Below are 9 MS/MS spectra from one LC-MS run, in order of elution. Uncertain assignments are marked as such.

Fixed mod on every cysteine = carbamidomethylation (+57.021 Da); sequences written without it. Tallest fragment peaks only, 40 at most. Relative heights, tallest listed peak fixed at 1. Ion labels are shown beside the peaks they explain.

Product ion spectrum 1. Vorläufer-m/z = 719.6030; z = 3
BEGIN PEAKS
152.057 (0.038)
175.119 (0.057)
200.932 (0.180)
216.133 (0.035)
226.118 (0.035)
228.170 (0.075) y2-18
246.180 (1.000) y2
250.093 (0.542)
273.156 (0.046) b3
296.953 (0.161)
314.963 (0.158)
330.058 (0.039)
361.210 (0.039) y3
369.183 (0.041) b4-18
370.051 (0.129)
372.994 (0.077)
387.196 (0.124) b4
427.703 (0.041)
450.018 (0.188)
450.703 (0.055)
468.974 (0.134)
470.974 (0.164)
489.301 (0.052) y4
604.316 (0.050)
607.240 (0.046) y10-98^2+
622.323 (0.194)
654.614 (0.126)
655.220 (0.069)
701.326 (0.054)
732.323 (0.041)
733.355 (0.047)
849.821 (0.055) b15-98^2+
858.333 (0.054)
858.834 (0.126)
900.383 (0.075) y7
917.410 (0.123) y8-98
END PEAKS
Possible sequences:
1. SGKNSQEDS[Phospho]EDS[Phospho]EDKDVK	0.65
2. SGKNS[Phospho]QEDSEDS[Phospho]EDKDVK	0.15
These differ only in where the modification sits.

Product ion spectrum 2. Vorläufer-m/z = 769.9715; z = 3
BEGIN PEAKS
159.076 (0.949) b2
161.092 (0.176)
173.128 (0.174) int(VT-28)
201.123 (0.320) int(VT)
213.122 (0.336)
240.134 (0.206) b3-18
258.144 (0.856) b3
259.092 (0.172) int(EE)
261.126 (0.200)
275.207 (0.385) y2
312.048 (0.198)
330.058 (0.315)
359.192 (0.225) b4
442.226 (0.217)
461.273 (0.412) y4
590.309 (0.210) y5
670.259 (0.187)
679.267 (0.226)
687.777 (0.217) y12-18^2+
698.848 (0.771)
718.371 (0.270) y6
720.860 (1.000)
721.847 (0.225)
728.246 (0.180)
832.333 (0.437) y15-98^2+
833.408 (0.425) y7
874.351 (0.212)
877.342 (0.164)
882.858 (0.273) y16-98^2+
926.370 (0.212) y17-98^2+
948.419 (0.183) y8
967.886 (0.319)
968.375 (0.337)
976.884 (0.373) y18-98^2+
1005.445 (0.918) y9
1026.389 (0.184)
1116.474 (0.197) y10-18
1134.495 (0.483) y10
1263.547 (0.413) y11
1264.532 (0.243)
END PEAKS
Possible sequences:
1. TGVTSTS[Phospho]DSEEEGDDQEGEKK	0.70
2. TGVTSTSDS[Phospho]EEEGDDQEGEKK	0.25
These differ only in where the modification sits.

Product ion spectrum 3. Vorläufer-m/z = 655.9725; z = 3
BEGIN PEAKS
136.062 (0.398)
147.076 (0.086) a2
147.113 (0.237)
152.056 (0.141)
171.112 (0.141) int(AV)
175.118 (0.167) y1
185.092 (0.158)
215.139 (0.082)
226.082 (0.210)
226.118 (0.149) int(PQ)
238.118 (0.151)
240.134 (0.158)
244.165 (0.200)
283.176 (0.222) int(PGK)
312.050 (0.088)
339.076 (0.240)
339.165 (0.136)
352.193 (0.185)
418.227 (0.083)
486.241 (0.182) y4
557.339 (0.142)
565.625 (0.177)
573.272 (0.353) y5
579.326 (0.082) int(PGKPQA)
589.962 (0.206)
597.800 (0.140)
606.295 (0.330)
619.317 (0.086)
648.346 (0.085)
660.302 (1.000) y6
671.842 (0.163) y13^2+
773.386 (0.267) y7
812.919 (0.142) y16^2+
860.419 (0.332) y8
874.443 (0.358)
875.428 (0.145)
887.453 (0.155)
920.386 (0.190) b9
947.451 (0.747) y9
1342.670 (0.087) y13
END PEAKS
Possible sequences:
1. SSS[Phospho]PGKPQAVSSLSSSHSR	0.65
2. SS[Phospho]SPGKPQAVSSLSSSHSR	0.20
3. S[Phospho]SSPGKPQAVSSLSSSHSR	0.15
These differ only in where the modification sits.

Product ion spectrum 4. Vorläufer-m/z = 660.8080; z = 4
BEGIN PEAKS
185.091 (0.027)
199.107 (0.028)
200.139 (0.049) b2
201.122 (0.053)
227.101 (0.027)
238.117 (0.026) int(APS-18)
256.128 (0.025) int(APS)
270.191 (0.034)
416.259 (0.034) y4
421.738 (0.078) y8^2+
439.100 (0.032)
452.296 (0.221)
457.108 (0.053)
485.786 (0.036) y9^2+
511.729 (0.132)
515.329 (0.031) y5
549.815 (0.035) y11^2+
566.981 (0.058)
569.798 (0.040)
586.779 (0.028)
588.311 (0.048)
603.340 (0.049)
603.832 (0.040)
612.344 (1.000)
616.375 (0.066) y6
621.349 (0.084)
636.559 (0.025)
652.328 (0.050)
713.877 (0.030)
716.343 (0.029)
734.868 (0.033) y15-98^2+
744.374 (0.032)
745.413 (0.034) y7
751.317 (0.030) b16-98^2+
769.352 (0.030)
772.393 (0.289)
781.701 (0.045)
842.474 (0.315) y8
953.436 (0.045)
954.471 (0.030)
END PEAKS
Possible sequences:
1. KAPSASDSDSKADS[Phospho]DGAKPETVAVAR	0.60
2. KAPS[Phospho]ASDSDSKADSDGAKPETVAVAR	0.10
3. KAPSAS[Phospho]DSDSKADSDGAKPETVAVAR	0.05
4. KAPSASDS[Phospho]DSKADSDGAKPETVAVAR	0.05
These differ only in where the modification sits.

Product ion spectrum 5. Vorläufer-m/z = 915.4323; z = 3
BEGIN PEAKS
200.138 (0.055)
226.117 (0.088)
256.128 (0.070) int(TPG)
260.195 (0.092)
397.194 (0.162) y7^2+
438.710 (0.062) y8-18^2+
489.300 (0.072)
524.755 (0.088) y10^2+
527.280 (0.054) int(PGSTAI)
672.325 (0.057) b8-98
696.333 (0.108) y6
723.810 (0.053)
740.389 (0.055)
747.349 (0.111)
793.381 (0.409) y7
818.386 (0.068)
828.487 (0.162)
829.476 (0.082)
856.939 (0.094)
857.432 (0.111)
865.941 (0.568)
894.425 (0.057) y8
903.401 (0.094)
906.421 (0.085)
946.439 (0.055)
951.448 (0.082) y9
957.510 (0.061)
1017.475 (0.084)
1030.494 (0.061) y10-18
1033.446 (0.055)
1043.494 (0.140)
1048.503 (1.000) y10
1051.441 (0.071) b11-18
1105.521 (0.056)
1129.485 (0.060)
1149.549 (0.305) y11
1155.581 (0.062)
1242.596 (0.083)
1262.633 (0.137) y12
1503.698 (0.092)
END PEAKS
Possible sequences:
1. AGKSGTST[Phospho]PTTPGSTAITPGTPPSYSSR	0.30
2. AGKSGTS[Phospho]TPTTPGSTAITPGTPPSYSSR	0.20
3. AGKS[Phospho]GTSTPTTPGSTAITPGTPPSYSSR	0.15
4. AGKSGTSTPTT[Phospho]PGSTAITPGTPPSYSSR	0.10
These differ only in where the modification sits.

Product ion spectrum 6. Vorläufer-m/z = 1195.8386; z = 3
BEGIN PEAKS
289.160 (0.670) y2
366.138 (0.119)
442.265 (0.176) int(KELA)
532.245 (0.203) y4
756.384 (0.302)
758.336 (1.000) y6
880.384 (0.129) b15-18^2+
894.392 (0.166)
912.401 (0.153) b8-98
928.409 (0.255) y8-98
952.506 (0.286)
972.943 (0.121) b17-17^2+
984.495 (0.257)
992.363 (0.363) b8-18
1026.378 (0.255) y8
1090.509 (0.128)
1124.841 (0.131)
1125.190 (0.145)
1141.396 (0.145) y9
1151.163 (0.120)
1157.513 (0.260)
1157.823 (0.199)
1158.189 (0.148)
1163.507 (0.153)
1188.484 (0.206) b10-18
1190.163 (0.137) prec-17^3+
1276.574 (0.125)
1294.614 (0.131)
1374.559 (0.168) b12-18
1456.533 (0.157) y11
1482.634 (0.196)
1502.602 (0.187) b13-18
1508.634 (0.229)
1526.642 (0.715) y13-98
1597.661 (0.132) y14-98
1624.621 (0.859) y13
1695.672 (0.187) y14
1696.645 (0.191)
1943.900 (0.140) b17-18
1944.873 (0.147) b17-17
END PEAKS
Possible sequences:
1. ETS[Phospho]PTREEPVGEQKELAPAWEDTS[Phospho]PEQDNR	0.65
2. ET[Phospho]SPTREEPVGEQKELAPAWEDTS[Phospho]PEQDNR	0.10
3. ETSPT[Phospho]REEPVGEQKELAPAWEDTS[Phospho]PEQDNR	0.10
These differ only in where the modification sits.

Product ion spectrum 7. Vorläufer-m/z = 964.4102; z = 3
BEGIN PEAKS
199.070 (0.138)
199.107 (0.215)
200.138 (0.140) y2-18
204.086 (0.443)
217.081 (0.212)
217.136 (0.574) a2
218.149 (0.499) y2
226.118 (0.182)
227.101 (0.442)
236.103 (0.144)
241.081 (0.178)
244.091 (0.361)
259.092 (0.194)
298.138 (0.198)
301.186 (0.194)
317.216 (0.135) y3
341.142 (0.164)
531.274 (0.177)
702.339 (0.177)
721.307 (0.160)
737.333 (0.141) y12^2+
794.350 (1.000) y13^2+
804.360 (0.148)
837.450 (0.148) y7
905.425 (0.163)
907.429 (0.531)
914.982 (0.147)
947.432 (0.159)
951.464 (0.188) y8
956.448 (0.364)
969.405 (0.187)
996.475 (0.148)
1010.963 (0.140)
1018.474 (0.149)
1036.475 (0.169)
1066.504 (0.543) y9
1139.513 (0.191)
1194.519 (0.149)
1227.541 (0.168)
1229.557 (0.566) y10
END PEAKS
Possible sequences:
1. IMQDTEKDDNNNDEYDNYDELVAK	0.90
Intensity explained: 38%

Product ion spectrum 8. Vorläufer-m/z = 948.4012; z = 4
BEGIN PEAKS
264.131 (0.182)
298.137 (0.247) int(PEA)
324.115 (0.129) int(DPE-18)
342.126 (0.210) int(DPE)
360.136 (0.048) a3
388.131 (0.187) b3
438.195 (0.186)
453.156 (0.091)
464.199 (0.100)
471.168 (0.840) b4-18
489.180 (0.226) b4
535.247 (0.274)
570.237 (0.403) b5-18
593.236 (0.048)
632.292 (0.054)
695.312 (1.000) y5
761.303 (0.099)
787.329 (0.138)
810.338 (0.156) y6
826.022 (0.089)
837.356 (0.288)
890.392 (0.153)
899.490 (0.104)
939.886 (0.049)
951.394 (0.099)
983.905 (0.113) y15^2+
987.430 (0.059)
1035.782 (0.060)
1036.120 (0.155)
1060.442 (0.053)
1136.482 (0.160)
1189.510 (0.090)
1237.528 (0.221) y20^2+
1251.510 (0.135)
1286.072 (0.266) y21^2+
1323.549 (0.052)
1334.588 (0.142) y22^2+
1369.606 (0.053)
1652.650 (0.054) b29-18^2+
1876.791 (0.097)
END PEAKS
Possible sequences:
1. [Acetyl]-SEETVPEAAS[Phospho]PPPPQGQPYFDRFSEDDPEYMR	0.90
Intensity explained: 60%
Source protein: Adducin 2 (ADD2, F7CGX1)
Protein positions: 2-33

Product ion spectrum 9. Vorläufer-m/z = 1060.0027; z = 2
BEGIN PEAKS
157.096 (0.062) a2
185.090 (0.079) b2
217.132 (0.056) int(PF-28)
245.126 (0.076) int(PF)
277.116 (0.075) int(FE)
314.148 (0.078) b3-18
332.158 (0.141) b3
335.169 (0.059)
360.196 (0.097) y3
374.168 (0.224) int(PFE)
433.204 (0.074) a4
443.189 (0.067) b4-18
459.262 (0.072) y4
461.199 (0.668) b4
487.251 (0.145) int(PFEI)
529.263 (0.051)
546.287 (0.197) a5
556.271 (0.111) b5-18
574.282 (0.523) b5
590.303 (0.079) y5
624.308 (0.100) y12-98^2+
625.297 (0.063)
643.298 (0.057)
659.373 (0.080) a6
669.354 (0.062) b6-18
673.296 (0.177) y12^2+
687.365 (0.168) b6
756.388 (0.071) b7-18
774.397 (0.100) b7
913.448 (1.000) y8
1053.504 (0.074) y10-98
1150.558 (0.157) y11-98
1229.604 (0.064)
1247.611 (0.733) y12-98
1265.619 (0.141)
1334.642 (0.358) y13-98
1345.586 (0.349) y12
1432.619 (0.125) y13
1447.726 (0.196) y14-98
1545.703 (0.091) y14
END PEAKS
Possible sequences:
1. SPFEIISPPAS[Phospho]PPEMVGQR	0.99
Intensity explained: 94%

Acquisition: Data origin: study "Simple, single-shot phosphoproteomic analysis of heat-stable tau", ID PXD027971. Species in the dataset: Macaca mulatta and Rattus norvegicus. The sample: material: dorsolateral prefrontal cortex; time: 19.5 years of age; age group: aged, low tau phosphorylation; extract: heat-stable fraction, TiO2 phosphopeptide enrichment. Cleaved with trypsin. Spectrometer: Q Exactive.